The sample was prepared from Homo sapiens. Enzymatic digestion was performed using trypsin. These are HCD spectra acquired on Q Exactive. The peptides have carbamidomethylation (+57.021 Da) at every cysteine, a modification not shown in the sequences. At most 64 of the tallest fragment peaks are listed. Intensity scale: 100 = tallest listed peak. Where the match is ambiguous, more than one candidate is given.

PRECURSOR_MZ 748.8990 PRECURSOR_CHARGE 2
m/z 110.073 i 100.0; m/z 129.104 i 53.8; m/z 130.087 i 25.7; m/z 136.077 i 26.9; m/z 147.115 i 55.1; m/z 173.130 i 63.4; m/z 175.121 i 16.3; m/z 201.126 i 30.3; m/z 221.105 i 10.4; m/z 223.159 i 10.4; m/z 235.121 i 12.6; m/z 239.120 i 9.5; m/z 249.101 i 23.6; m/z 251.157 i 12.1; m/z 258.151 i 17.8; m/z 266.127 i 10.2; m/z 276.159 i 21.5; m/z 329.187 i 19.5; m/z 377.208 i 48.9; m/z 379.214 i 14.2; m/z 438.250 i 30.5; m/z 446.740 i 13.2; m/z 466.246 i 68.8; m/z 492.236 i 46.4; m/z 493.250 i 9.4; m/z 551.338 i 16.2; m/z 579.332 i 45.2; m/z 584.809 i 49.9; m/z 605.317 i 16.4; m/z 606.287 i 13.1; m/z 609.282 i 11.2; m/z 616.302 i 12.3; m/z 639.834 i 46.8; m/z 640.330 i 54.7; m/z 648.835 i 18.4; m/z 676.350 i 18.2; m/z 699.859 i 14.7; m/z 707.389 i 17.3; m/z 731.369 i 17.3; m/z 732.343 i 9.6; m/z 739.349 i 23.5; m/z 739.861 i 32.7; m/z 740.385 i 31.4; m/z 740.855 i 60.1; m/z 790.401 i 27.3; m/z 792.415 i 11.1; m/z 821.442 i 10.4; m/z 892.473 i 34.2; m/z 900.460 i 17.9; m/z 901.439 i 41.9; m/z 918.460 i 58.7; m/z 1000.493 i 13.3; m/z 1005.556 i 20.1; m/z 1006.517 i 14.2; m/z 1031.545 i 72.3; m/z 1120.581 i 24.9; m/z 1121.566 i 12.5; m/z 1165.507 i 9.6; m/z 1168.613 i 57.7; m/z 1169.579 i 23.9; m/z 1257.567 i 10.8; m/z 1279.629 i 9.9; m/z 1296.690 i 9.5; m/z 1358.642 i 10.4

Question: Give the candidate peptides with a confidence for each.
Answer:
- SIQHIQNAIDTEK	secure, 99%

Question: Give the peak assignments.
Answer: immonium H at 110.07; y9 at 1031.55; b4 at 466.25; a2 at 173.13; y8 at 918.46; y10 at 1168.61; y1 at 147.12; y11-NH3++ at 640.33; y1-H2O at 129.10; y10++ at 584.81; y3 at 377.21; y11-H2O++ at 639.83; y4 at 492.24; b5 at 579.33; y8-NH3 at 901.44; b8 at 892.47; prec-NH3++ at 740.39; a4 at 438.25; b2 at 201.13; y7 at 790.40; y1-NH3 at 130.09; b10 at 1120.58; y2 at 276.16; b9 at 1005.56; b3 at 329.19; y11++ at 648.84; y6 at 676.35; y8-H2O at 900.46; y2-H2O at 258.15; b6 at 707.39; y5 at 605.32; a5 at 551.34; int IQH at 379.21; b8++ at 446.74; b7 at 821.44; int QH at 266.13; y11-NH3 at 1279.63; y11 at 1296.69

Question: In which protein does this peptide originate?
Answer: ATP synthase peripheral stalk subunit b, mitochondrial (ATP5PB, P24539), residues 142 to 154.

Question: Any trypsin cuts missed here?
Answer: None were missed.